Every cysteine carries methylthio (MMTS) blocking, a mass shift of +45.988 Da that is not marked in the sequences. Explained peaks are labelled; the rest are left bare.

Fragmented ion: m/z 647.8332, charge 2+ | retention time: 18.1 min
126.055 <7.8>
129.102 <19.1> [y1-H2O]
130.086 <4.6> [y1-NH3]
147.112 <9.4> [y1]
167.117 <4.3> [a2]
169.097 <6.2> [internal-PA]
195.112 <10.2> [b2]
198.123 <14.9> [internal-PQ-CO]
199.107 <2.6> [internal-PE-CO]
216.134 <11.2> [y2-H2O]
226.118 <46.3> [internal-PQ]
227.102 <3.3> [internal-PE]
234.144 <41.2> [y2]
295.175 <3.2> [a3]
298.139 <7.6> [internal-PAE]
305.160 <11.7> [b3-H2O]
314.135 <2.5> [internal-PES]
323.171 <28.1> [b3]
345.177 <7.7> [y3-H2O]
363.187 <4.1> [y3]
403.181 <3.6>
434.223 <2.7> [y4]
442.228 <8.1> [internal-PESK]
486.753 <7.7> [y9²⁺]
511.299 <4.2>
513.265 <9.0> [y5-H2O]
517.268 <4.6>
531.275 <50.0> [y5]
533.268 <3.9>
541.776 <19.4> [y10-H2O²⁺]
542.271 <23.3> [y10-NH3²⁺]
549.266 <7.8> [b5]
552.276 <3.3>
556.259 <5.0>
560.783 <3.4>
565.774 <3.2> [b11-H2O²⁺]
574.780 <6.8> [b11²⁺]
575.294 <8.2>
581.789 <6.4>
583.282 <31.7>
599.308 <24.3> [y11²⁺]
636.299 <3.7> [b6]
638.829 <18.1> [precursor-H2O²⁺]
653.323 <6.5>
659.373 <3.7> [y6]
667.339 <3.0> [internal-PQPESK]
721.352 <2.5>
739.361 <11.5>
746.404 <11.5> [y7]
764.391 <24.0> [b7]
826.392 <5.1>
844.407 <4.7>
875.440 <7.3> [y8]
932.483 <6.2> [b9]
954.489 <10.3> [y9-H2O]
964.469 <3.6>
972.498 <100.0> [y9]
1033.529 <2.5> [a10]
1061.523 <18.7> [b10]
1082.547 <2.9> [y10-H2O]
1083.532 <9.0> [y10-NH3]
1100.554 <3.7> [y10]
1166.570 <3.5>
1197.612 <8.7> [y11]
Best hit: PPQPESKPAESK, probability 99%
Mods: none
Chemical formula: C56H91N15O20
Error: -3.6 ppm
Matched intensity: 84%
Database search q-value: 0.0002
Source protein: Uncharacterized protein (AXG93_209s1180, A0A176VHK3)
Protein's organism: Marchantia polymorpha
Cleavage: one end was not made by the enzyme

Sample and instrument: Source species: Marchantia polymorpha. Protease used: trypsin. Fragmentation: HCD; instrument: Orbitrap Exploris 480.